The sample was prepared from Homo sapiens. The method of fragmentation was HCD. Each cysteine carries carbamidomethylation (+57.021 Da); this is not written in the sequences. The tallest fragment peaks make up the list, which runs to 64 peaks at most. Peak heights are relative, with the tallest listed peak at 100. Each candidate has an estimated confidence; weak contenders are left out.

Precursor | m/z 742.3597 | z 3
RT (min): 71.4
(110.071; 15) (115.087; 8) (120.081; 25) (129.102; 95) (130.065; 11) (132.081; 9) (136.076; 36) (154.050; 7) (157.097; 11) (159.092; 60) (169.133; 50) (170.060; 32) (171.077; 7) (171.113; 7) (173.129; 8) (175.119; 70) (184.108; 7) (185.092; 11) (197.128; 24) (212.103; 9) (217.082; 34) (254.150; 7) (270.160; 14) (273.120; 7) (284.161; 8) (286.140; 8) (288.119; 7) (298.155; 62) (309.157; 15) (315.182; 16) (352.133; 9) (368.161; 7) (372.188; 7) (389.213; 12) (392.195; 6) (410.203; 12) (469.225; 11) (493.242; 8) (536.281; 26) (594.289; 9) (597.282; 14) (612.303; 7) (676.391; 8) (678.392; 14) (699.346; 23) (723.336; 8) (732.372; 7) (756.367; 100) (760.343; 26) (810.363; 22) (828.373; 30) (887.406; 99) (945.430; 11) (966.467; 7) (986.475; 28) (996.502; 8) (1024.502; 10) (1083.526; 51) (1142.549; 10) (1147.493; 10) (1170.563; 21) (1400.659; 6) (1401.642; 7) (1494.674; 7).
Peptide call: WKPPNTTTESPVMGYFVDR
Reliability: very strong
Theoretical neutral mass: 2224.0623 Da | Share of listed intensity explained: 65% | Backbone bonds with an ion: 11 of 18 | Neutral mass: 2224.057 Da | Residues whose order the peaks leave open: W1-K2, P3-T7, T8-E9, V17-D18
Fragment ions: 175.12 y1, 389.21 y3, 536.28 y4, 699.35 y5, 756.37 y6, 887.41 y7, 986.48 y8, 1083.53 y9, 1170.56 y10, 1400.66 y12, 315.18 b2, 1142.55 b10, 273.12 y2-17, 372.19 y3-17, 298.16 b2-17, 157.10 int SP-28, 169.13 int PV-28, 184.11 int PN-28, 185.09 int SP, 197.13 int PV, 212.10 int PN, 217.08 int ES, 284.16 int SPV, 309.16 int PPN, 352.13 int MGY, 368.16 int GYF, 410.20 int PPNT, 612.30 int PPNTTT, 120.08 imm F, 136.08 imm Y, 159.09 imm W